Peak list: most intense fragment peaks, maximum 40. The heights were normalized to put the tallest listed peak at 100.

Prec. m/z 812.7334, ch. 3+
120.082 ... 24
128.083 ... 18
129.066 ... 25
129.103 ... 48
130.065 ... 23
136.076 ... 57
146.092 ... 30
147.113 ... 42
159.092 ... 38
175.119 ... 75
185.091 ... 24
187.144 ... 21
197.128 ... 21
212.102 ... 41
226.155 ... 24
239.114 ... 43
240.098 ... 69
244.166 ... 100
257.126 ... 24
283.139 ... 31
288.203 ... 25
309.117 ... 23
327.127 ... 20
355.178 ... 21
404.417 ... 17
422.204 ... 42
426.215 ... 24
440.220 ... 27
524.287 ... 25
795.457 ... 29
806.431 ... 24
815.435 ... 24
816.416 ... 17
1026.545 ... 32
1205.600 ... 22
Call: QQVTIGSHC(cam)WVNPNAQLC(cam)VPK (probable)
Mods: carbamidomethylation on C9 and carbamidomethylation on C18; Calculated mass: 2435.1838 Da; Intensity explained: 48%; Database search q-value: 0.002; Protein match: Exported protein (PMI3391, B4F292); Precursor neutral mass: 2435.178 Da; Residues whose order the peaks leave open: V3-H8, C9-N12, P13-N14, A15-V19
Fragment annotation: y1-18 (129.103), y1 (147.113), Imm-W (159.092), y2-18 (226.155), b2-18 (239.114), b2-17 (240.098), y2 (244.166), b2 (257.126), int(PNA) (283.139), b8^2+ (426.215), b4-17 (440.220), int(PNAQL) (524.287), y7 (815.435), y9 (1026.545)

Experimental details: The study covers Candida albicans and Proteus mirabilis HI4320. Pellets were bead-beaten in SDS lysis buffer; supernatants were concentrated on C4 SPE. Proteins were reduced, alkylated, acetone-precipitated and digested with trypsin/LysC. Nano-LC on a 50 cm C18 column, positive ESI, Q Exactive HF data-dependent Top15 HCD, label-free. Sample conditions: strain: HI4320; medium: KBM cell culture medium; treatment: none (unconditioned medium); time: 5 h. Proteolytic enzyme: trypsin. Recorded on Q Exactive HF.